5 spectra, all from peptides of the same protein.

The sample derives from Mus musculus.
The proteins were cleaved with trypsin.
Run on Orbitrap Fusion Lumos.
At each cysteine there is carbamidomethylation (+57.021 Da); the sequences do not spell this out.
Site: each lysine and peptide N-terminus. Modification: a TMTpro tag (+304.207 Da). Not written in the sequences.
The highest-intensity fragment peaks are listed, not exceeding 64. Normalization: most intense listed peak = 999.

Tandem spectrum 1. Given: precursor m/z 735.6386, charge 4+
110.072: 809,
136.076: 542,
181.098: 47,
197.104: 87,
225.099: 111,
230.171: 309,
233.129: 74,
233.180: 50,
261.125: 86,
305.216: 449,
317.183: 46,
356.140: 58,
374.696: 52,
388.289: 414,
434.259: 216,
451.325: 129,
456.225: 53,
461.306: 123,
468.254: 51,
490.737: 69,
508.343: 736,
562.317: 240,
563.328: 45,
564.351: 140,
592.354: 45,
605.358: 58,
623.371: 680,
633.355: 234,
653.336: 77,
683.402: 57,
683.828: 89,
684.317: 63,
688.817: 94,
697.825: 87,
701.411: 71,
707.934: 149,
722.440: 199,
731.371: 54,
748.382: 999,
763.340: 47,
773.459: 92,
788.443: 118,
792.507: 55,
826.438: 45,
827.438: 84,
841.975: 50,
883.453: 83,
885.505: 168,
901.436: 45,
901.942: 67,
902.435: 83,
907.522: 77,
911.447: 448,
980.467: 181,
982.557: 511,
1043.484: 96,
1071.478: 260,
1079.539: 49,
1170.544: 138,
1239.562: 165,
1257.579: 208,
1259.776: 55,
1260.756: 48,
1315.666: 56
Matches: {"EQADYCVSHMKPYVDGK": 0.99}
Marked peaks: {"b4": 748.382, "immonium H": 110.072, "y2": 508.343, "y3": 623.371, "immonium Y": 136.076, "y6": 982.557, "cleaved tag": 305.216, "b5": 911.447, "b6": 1071.478, "b2": 562.317, "b3": 633.355, "b1": 434.259, "b8": 1257.579, "y4": 722.440, "y5": 885.505, "b8-H2O": 1239.562, "y7²⁺": 707.934, "int(MK)": 564.351, "b7": 1170.544, "y1": 451.325, "int(SHMK)": 788.443, "int(SH)": 225.099, "a6": 1043.484, "b9-H2O²⁺": 688.817, "y8²⁺": 773.459, "b9²⁺": 697.825, "int(SH-CO)": 197.104, "int(PY)": 261.125, "a5": 883.453, "b11³⁺": 653.336, "int(PY-CO)": 233.129, "int(HMK)": 701.411, "a3": 605.358, "int(SHM)": 356.140, "b10²⁺": 763.340}

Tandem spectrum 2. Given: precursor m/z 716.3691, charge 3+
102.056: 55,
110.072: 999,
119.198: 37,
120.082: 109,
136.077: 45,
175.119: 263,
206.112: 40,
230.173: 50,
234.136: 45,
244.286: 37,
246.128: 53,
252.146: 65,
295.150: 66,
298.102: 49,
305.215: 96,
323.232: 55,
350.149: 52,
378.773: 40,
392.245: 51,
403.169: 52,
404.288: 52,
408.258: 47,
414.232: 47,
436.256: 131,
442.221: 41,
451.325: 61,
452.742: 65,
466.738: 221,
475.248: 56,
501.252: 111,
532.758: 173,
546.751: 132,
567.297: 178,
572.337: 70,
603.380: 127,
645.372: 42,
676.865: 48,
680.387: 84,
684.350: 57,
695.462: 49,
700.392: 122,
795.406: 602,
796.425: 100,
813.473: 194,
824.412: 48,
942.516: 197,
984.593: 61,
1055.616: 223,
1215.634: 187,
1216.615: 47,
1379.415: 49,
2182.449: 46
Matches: {"MMLDHCLELQLFHR": 0.99}
Marked peaks: {"immonium H": 110.072, "b4": 795.406, "y1": 175.119, "y8": 1055.616, "b5²⁺": 466.738, "y7": 942.516, "y6": 813.473, "y9": 1215.634, "b2": 567.297, "b6²⁺": 546.751, "b1": 436.256, "y5": 700.392, "immonium F": 120.082, "cleaved tag": 305.215, "b3": 680.387, "y4": 572.337, "y2-NH3": 295.150, "immonium E": 102.056, "a1": 408.258, "y3-NH3": 442.221}

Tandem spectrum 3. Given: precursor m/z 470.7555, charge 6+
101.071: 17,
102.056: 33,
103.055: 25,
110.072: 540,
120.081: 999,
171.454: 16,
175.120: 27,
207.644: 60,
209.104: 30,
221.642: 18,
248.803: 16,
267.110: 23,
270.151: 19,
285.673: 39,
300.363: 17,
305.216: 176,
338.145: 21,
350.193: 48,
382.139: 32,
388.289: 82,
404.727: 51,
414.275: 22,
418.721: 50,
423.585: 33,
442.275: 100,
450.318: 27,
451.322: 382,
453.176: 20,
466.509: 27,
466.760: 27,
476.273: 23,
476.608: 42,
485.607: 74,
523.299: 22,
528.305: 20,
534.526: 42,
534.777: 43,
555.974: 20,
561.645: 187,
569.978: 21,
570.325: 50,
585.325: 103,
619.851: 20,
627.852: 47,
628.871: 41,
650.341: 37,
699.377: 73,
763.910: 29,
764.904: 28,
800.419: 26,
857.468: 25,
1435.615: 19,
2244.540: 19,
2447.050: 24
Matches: {"HQEHKGEIDAHEDSFK": 0.99}
Marked peaks: {"immonium F": 120.081, "immonium H": 110.072, "y1": 451.322, "b9³⁺": 561.645, "cleaved tag": 305.216, "b10³⁺": 585.325, "b1": 442.275, "b7³⁺": 485.607, "b3": 699.377, "b2": 570.325, "b4²⁺": 418.721, "b3²⁺": 350.193, "b2²⁺": 285.673, "immonium E": 102.056, "b5³⁺": 423.585, "int(HED)": 382.139, "int(AH)": 209.104, "int(EH)": 267.110, "b8³⁺": 523.299, "a1": 414.275, "int(AHE)": 338.145, "int(DAHE)": 453.176, "b1²⁺": 221.642, "immonium Q": 101.071}

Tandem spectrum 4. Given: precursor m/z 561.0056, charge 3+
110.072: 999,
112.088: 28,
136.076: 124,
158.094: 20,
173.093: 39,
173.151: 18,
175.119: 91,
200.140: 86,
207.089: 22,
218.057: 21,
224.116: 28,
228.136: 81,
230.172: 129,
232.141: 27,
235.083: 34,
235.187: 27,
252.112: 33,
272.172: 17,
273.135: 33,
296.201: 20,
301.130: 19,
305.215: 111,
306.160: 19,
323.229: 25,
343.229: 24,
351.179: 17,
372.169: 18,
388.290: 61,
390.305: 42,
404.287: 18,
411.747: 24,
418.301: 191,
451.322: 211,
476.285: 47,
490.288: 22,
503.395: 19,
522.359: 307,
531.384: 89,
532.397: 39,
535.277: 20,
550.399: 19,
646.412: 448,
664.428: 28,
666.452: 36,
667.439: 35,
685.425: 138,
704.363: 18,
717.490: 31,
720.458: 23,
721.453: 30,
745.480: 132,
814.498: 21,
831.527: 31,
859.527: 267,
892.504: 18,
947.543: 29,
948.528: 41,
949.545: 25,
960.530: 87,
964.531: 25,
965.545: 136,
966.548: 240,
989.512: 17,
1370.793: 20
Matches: {"LIDVNHYAK": 0.99}
Marked peaks: {"immonium H": 110.072, "b3": 646.412, "y2": 522.359, "b5": 859.527, "y1": 451.322, "b1": 418.301, "y3": 685.425, "b4": 745.480, "immonium Y": 136.076, "cleaved tag": 305.215, "b2": 531.384, "a1": 390.305, "int(NH)": 252.112, "int(HY-CO)": 273.135, "a5": 831.527, "a4": 717.490, "int(NH-CO)": 224.116, "y4²⁺": 411.747, "a2": 503.395, "int(HY)": 301.130, "int(HYA)": 372.169, "int(VNH)": 351.179}

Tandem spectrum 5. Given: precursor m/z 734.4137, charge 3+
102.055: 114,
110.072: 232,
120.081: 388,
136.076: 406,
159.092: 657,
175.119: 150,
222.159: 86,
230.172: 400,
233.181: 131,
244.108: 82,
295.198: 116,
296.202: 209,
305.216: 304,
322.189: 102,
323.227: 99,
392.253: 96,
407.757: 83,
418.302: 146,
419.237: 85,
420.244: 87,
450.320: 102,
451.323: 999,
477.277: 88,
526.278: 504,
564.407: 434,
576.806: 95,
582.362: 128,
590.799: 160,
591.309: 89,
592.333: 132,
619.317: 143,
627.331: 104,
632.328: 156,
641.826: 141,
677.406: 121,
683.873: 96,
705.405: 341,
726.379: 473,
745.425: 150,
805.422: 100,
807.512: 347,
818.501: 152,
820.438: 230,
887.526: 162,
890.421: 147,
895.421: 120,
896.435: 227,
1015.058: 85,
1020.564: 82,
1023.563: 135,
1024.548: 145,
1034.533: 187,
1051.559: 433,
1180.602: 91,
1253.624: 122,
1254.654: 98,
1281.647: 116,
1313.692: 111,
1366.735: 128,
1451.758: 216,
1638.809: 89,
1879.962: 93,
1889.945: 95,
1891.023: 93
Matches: {"FNRDVDETIGWIK": 0.99}
Marked peaks: {"y1": 451.323, "immonium W": 159.092, "b6²⁺": 526.278, "b10²⁺": 726.379, "y2": 564.407, "b6": 1051.559, "immonium F": 120.081, "y4": 807.512, "b3-NH3": 705.405, "cleaved tag": 305.216, "b4-NH3": 820.438, "b10": 1451.758, "b6-NH3": 1034.533, "b7²⁺": 590.799, "b8-H2O²⁺": 632.328, "a6": 1023.563, "b8": 1281.647, "immonium E": 102.055, "b7": 1180.602, "b4²⁺": 419.237, "int(GW)": 244.108}

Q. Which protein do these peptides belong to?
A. Spectrin alpha chain, non-erythrocytic 1 (Sptan1, P16546).